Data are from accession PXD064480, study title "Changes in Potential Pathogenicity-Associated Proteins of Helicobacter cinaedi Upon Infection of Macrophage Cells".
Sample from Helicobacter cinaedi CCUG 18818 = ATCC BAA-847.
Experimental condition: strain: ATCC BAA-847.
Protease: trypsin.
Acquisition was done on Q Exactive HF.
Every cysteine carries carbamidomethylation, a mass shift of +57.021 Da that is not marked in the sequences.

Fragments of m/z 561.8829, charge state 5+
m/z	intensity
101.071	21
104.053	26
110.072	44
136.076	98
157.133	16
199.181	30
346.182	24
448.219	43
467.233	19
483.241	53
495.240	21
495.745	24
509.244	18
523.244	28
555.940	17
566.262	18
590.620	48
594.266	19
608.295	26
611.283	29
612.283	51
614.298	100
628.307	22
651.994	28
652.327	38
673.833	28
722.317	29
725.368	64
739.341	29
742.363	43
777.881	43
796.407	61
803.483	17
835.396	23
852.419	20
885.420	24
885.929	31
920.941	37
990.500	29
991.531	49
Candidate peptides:
- YGLNYQLIASQAHNLEGHALEHGNR [99%]
PTMs: none | Formula: C122H185N39O38 | Precursor error: +1.4 ppm | Bond coverage: 16 of 24 | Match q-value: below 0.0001 | Source protein: TonB-dependent receptor (HCBAA847_1016, A0AAI8MMY8) | Taxon: Helicobacter cinaedi | Precursor neutral mass: 2804.378 Da
Peak labels: 614.298 = y17 3+, 136.076 = immonium Y, 725.368 = y6, 796.407 = y7, 483.241 = y4, 612.283 = y5, 590.620 = y16 3+, 110.072 = immonium H, 448.219 = b4, 742.363 = y13 2+, 777.881 = y14 2+, 652.327 = y18 3+ isotope, 920.941 = y17 2+, 885.929 = y16 2+ isotope, 990.500 = y9, 739.341 = b6, 722.317 = b6-NH3, 611.283 = b5, 651.994 = y18 3+, 673.833 = y12 2+, 608.295 = y11-NH3 2+, 346.182 = y3, 885.420 = y16 2+, 495.745 = y9 2+, 835.396 = b7-NH3, 101.071 = immonium Q, 495.240 = y13 3+, 852.419 = b7, 467.233 = y8 2+